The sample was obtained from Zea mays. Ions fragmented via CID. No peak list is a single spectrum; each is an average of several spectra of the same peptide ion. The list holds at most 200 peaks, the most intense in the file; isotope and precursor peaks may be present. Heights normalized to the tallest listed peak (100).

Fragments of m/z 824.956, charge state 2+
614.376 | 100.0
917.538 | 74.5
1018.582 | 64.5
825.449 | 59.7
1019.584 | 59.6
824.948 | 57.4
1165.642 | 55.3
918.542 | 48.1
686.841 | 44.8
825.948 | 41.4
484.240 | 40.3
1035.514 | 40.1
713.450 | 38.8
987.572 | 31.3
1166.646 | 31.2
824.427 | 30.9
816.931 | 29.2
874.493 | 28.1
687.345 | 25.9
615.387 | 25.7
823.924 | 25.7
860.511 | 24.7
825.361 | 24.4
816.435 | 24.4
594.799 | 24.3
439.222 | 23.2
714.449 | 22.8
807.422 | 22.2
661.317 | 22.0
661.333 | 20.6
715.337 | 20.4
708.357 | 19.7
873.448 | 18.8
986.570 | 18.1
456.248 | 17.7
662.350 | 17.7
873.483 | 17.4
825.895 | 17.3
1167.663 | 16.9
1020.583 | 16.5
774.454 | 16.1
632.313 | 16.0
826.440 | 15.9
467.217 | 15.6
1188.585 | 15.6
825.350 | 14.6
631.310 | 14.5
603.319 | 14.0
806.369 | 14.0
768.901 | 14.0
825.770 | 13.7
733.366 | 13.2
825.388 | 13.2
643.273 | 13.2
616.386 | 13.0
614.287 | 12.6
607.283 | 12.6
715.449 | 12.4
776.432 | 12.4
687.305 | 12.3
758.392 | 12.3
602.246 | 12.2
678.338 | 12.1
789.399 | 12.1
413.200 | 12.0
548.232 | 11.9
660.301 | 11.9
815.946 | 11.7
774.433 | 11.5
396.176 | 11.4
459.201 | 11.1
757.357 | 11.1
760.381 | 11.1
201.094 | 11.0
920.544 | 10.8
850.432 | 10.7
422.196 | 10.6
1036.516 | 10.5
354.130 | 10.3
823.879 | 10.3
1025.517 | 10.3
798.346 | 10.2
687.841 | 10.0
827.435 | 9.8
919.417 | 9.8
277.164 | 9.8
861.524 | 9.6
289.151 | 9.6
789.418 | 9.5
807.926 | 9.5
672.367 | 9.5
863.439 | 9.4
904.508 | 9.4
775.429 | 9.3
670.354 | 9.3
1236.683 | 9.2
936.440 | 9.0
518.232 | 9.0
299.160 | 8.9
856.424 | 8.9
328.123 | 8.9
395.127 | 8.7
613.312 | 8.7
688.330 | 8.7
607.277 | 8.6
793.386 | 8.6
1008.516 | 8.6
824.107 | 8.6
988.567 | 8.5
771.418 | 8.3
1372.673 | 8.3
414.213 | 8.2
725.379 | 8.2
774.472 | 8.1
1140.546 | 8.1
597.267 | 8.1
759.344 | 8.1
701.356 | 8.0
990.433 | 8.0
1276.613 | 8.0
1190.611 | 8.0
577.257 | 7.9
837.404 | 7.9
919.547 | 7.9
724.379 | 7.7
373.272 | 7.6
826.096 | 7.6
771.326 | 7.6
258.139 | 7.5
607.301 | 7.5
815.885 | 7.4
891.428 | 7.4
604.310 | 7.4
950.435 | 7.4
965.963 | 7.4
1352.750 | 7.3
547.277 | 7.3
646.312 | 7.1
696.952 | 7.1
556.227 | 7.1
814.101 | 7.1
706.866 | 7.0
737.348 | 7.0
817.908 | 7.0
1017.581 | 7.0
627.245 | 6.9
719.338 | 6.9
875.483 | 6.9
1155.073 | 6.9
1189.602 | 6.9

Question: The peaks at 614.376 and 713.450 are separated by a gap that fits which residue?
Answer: Difference 99.074, in line with valine (V) (residue mass 99.068).

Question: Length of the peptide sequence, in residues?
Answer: A total of 16 residues.

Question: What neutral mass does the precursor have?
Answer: Evaluating 2 × (m/z − 1.00728) gives 1647.897 Da.

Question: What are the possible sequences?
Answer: LANNAFTGFVPSGLLK (very strong)

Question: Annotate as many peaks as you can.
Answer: 373.272 (y3) | 614.376 (y6) | 713.450 (y7) | 860.511 (y8) | 917.538 (y9) | 1018.582 (y10) | 1165.642 (y11) | 1236.683 (y12) | 299.160 (b3) | 413.200 (b4) | 484.240 (b5) | 631.310 (b6) | 936.440 (b9) | 1035.514 (b10) | 1276.613 (b13) | 724.379 (y14-17(2+)) | 396.176 (b4-17) | 467.217 (b5-17) | 613.312 (b6-18) | 614.287 (b6-17) | 715.337 (b7-17) | 919.417 (b9-17) | 1372.673 (b14-17) | 456.248 (a5) | 603.319 (a6) | 815.946 (precursor-18(2+)) | 816.435 (precursor-17(2+)) | 824.948 (precursor(2+)) | 258.139 (internal SGL) | 615.387 (y6 iso1) | 616.386 (y6 iso2) | 714.449 (y7 iso1) | 715.449 (y7 iso2) | 816.931 (precursor-17(2+) iso1) | 861.524 (y8 iso1) | 918.542 (y9 iso1) | 919.547 (y9 iso2) | 1019.584 (y10 iso1) | 1020.583 (y10 iso2) | 1036.516 (b10 iso1) | 1166.646 (y11 iso1) | 1167.663 (y11 iso2)

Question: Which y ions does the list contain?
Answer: y3, y6, y7, y8, y9, y10, y11 and y12.

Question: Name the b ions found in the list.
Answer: b3, b4, b5, b6, b9, b10 and b13.

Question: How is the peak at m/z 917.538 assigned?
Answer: m/z 917.538 is due to y9, that is, the last 9 residues (GFVPSGLLK), charge 1+.

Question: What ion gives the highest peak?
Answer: The ion observed at m/z 614.376 is y6. It represents the last 6 residues (PSGLLK), charge 1+.